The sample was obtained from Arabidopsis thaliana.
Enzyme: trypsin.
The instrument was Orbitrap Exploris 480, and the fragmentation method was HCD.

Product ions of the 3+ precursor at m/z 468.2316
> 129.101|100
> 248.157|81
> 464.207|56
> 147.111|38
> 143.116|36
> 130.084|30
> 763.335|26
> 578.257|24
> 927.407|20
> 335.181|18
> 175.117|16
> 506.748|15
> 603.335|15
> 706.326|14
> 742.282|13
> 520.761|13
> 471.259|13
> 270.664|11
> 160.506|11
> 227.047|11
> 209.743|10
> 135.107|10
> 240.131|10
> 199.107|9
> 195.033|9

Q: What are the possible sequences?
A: GKREPEDDIDTK
Chance of being right: 0.99
Competing matches: nothing close

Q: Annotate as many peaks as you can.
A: 129.101 = y1-H2O | 130.084 = y1-NH3 | 147.111 = y1 | 248.157 = y2 | 464.207 = b8²⁺ | 471.259 = b4 | 520.761 = b9²⁺ | 578.257 = b10²⁺ | 706.326 = y6 | 927.407 = b8